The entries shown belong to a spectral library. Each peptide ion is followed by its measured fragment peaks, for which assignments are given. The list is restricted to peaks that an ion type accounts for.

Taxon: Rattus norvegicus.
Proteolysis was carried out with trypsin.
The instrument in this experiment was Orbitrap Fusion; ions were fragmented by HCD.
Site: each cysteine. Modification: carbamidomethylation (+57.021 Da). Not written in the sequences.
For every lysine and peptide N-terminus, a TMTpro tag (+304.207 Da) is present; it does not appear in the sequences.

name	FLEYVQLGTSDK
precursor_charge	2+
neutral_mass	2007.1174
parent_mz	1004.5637
m/z int assignment
136.076 4 imm(Y)
228.134 4 int(VQ)
243.134 4 int(LE)
305.214 54 tag ion
406.197 5 int(LEY)
424.288 33 a1
451.319 91 y1
452.282 100 b1
537.372 7 a2
565.366 48 b2
566.346 19 y2
653.378 29 y3
666.414 14 a3
694.409 88 b3
754.425 14 y4
793.436 5 y5-H2O
811.447 51 y5
829.477 19 a4
857.472 59 b4
906.520 4 y6-H2O
924.531 28 y6
928.545 8 a5
956.540 32 b5
957.544 37 b5 13C
1035.569 12 y7-NH3
1052.589 17 y7
1056.603 4 a6
1084.598 32 b6
1085.601 37 b6 13C
1151.659 9 y8
1197.682 9 b7
1254.704 3 b8
1314.721 5 y9
$$$$
How sure: confident

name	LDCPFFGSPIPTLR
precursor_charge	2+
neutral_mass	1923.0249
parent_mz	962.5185
m/z int assignment
120.081 30 imm(F)
158.092 10 y1-NH3
175.119 72 y1
181.097 15 int(PT-H2O)
183.149 18 int(PI-CO)
199.108 12 int(PT)
211.144 10 int(PI)
271.177 11 y2-NH3
288.203 12 y2
305.215 80 tag ion
390.304 42 a1
418.299 70 b1
469.277 68 y4-NH3
486.304 53 y4
533.326 100 b2
665.361 20 a3
693.356 47 b3
696.439 25 y6
783.472 11 y7
840.492 23 y8
909.482 11 a5
937.476 16 b5
987.563 14 y9
1084.541 14 b6
1228.599 11 b8
1229.603 14 b8 13C
1231.683 24 y11
1391.713 43 y12
1506.737 12 y13
$$$$
How sure: confident

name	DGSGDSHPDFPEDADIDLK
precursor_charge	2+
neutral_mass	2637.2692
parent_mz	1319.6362
m/z int assignment
225.098 11 int(SH)
305.214 29 tag ion
420.241 59 b1
451.320 100 y1
528.194 24 int(PEDAD)
564.295 13 b3
564.403 100 y2
679.431 35 y3
718.333 17 b5-H2O
736.342 72 b5
792.514 38 y4
823.374 37 b6
932.437 64 a7
942.423 37 b7-H2O
960.433 64 b7
978.578 35 y6
1110.019 13 y18 2+
1172.512 53 b9
1678.845 22 y12
$$$$
How sure: confident

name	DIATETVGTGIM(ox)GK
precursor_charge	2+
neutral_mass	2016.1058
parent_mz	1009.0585
m/z int assignment
305.214 63 tag ion
392.246 11 a1
420.241 100 b1
451.320 65 y1
505.331 20 a2
508.341 60 y2
533.325 40 b2
591.378 46 y3-CH4SO
604.362 67 b3
655.377 14 y3
705.410 31 b4
761.483 21 y5-CH4SO
825.481 15 y5
834.452 28 b5
917.489 21 b6-H2O
919.551 51 y7-CH4SO
935.499 40 b6
977.059 63 precursor-CH4SO 2+
983.549 24 y7
1006.571 19 a7
1016.557 25 b7-H2O
1034.568 26 b7
1091.588 20 b8
1192.636 16 b9
$$$$
How sure: confident

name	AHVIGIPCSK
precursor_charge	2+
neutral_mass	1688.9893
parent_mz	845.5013
m/z int assignment
209.140 8 int(HV-CO)
237.135 7 int(HV)
305.214 34 tag ion
348.256 35 a1
350.218 5 int(HVI)
376.251 63 b1
391.745 5 b5 2+
407.239 7 int(HVIG)
451.320 38 y1
485.315 19 a2
513.310 88 b2
520.342 5 y2-H2O
538.352 25 y2
584.383 31 a3
612.378 76 b3
698.381 6 y3
725.463 25 b4
782.481 59 b5
795.434 100 y4
867.572 15 a6
895.568 38 b6
965.541 17 y6
966.543 17 y6 13C
1078.625 10 y7
$$$$
How sure: confident

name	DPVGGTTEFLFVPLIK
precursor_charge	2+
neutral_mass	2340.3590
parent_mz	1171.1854
m/z int assignment
120.081 8 imm(F)
169.133 3 int(PV-CO)
183.149 4 int(PL-CO)
197.128 3 int(PV)
211.144 6 int(PL)
261.160 3 int(FL)
305.214 13 tag ion
378.166 2 int(TEF)
412.219 3 int(PVGGT)
420.241 100 b1
451.320 54 y1
513.265 4 int(PVGGTT)
517.293 6 b2
564.404 20 y2
588.367 12 a3
616.362 26 b3
673.383 6 b4
677.488 4 y3
730.406 7 b5
774.540 79 y4
831.453 6 b6
873.608 9 y5
932.502 4 b7
1020.680 3 y6
1033.544 3 a8
1043.533 3 b8-H2O
1061.543 13 b8
1133.759 2 y7
1180.617 4 a9
1208.612 7 b9
1321.694 8 b10
1468.765 4 b11
1567.835 3 b12
1568.834 4 b12 13C
$$$$
How sure: confident